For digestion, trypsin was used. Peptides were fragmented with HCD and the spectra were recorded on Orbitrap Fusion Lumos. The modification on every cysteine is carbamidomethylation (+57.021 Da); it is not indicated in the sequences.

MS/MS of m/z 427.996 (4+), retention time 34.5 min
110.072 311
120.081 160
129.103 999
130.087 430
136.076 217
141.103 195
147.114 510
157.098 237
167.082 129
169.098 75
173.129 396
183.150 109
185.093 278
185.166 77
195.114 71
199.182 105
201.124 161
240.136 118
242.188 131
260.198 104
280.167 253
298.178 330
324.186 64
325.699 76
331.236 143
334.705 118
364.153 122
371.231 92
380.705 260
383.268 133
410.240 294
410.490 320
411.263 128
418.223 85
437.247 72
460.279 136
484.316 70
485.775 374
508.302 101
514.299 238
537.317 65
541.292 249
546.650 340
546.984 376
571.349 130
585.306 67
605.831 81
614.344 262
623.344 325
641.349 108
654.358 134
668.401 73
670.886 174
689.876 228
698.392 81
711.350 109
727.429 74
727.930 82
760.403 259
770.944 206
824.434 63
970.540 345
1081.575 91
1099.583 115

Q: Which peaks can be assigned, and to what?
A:
* 147.114 = y1 +K
* 260.198 = y2 +I
* 331.236 = y3 +A
* 460.279 = y4 +E
* 623.344 = y5 +Y
* 760.403 = y6 +H
* 380.705 = y6^2
* 437.247 = y7^2 +L
* 970.540 = y8 +P
* 485.775 = y8^2
* 324.186 = y8^3
* 1099.583 = y9 +E
* 614.344 = y10^2 +K
* 670.886 = y11^2 +I
* 727.429 = y12^2 +L
* 770.944 = y13^2 +S
* 514.299 = y13^3
* 546.650 = y14^3 +P
* 169.098 = b2 +AP
* 689.876 = b12^2
* 129.103 = y1-H2O
* 130.087 = y1-NH3
* 242.188 = y2-H2O
* 1081.575 = y9-H2O
* 541.292 = y9-H2O^2
* 605.831 = y10-NH3^2
* 410.240 = b8-NH3^2
* 141.103 = a2
* 157.098 = int PS-CO
* 167.082 = int PS-H2O
* 173.129 = int SL-CO
* 185.093 = int PS
* 201.124 = int SL
* 280.167 = int PSL-H2O
* 298.178 = int PSL
* 364.153 = int YEA
* 371.231 = int IKE
* 411.263 = int PSLI
* 484.316 = int LIKE
* 668.401 = int PSLIKE
* 711.350 = int PLHYEA
* 110.072 = imm. H
* 136.076 = imm. Y
* 546.984 = y14^3+i
* 727.930 = y12^2+i

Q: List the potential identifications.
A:
1. APSLIKEPLHYEAIK (prob. 0.99)